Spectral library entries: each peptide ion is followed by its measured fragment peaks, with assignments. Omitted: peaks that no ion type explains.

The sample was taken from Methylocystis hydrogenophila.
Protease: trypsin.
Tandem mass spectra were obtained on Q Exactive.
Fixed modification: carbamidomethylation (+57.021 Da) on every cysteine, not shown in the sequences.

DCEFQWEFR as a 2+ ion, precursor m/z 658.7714
<pre>
mz 101.071 abund 13 = imm Q
mz 102.055 abund 33 = imm E
mz 120.081 abund 40 = imm F
mz 133.044 abund 8 = imm C(cam)
mz 158.093 abund 7 = y1-NH3
mz 159.092 abund 16 = imm W
mz 175.119 abund 43 = y1
mz 248.070 abund 28 = a2
mz 276.065 abund 70 = b2
mz 276.135 abund 7 = int FQ
mz 290.080 abund 9 = int CE
mz 322.188 abund 56 = y2
mz 405.107 abund 49 = b3
mz 451.230 abund 32 = y3
mz 552.174 abund 6 = b4
mz 637.310 abund 73 = y4
mz 747.360 abund 13 = y5-H2O
mz 748.342 abund 16 = y5-NH3
mz 765.367 abund 64 = y5
mz 912.437 abund 100 = y6
mz 1023.466 abund 10 = y7-H2O
mz 1041.477 abund 87 = y7
</pre>
Reliability: very high

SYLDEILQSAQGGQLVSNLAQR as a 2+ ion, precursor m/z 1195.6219
<pre>
mz 175.119 abund 19 = y1
mz 223.108 abund 13 = a2
mz 242.149 abund 4 = int LQ
mz 245.077 abund 10 = int DE
mz 251.103 abund 16 = b2
mz 303.177 abund 17 = y2
mz 346.176 abund 4 = b3-H2O
mz 358.161 abund 27 = int LDE
mz 364.187 abund 8 = b3
mz 374.215 abund 34 = y3
mz 392.182 abund 5 = int YLD
mz 461.203 abund 6 = b4-H2O
mz 471.247 abund 12 = int LDEI
mz 479.213 abund 15 = b4
mz 487.299 abund 13 = y4
mz 521.223 abund 4 = int YLDE
mz 580.260 abund 8 = a5
mz 590.245 abund 32 = b5-H2O
mz 601.343 abund 17 = y5
mz 608.256 abund 40 = b5
mz 671.350 abund 5 = y6-NH3
mz 688.373 abund 100 = y6
mz 693.345 abund 15 = a6
mz 703.329 abund 28 = b6-H2O
mz 721.340 abund 42 = b6
mz 770.397 abund 5 = y15-NH3²⁺
mz 787.443 abund 33 = y7
mz 806.432 abund 5 = a7
mz 816.412 abund 10 = b7-H2O
mz 834.425 abund 19 = b7
mz 900.529 abund 26 = y8
mz 944.468 abund 4 = b8-H2O
mz 962.477 abund 8 = b8
mz 1028.586 abund 10 = y9
mz 1031.509 abund 4 = b9-H2O
mz 1049.520 abund 8 = b9
mz 1085.607 abund 25 = y10
mz 1102.542 abund 6 = b10-H2O
mz 1120.560 abund 4 = b10
mz 1142.628 abund 91 = y11
mz 1248.613 abund 4 = b11
mz 1253.666 abund 11 = y12-NH3
mz 1270.686 abund 58 = y12
mz 1341.724 abund 53 = y13
mz 1411.735 abund 9 = y14-NH3
mz 1428.757 abund 100 = y14
mz 1538.815 abund 6 = y15-H2O
mz 1539.788 abund 21 = y15-NH3
mz 1556.815 abund 65 = y15
mz 1652.880 abund 7 = y16-NH3
mz 1669.900 abund 68 = y16
mz 1782.977 abund 14 = y17
</pre>
Reliability: very high

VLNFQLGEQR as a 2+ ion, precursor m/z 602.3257
<pre>
mz 84.045 abund 14 = imm E-H2O
mz 86.097 abund 100 = imm L/I
mz 87.056 abund 13 = imm N
mz 101.071 abund 14 = imm Q
mz 102.055 abund 7 = imm E
mz 120.081 abund 29 = imm F
mz 175.119 abund 28 = y1
mz 185.165 abund 80 = a2
mz 200.141 abund 8 = int LN-CO
mz 213.160 abund 44 = b2
mz 228.135 abund 12 = int LN
mz 234.123 abund 16 = int NF-CO
mz 262.118 abund 9 = int NF
mz 303.178 abund 18 = y2
mz 327.203 abund 23 = b3
mz 390.176 abund 8 = int NFQ
mz 474.274 abund 7 = b4
mz 489.241 abund 44 = y4
mz 585.298 abund 7 = b5-NH3
mz 713.361 abund 10 = y6-NH3
mz 730.385 abund 39 = y6
mz 877.452 abund 44 = y7
mz 974.467 abund 12 = y8-NH3
mz 991.490 abund 88 = y8
</pre>
Reliability: very high